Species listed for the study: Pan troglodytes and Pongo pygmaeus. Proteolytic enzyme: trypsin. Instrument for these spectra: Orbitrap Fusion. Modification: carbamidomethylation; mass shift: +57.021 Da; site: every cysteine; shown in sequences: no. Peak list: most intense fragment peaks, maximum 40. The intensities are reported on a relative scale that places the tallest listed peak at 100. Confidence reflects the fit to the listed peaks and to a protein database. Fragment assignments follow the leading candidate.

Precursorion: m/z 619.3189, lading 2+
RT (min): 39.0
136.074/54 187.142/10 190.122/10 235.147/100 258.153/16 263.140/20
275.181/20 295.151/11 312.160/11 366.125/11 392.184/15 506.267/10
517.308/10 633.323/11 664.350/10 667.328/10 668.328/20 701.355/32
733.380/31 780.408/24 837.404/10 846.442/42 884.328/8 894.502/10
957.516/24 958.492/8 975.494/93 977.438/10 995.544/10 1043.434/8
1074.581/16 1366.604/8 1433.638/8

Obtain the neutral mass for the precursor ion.
Mass (neutral) 1236.623 Da, computed as (m/z − 1.00728) × 2.

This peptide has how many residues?
10 residues long.

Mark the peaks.
136.074 -> imm Y, 235.147 -> a2, 263.140 -> b2, 392.184 -> b3, 517.308 -> y4, 733.380 -> y6, 846.442 -> y7, 958.492 -> y8-NH3, 975.494 -> y8, 1074.581 -> y9

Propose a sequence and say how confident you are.
YVELTDLEQK 99%

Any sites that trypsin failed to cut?
None present.

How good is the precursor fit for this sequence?
m/z calculated: 619.3192. Resulting error: -0.4 ppm.

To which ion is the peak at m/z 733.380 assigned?
m/z: 733.380 | Ion: y6 | Description: the last 6 residues (TDLEQK), charge 1+

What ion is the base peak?
The m/z 235.147 peak is a2, meaning the first 2 residues (YV), charge 1+, minus CO.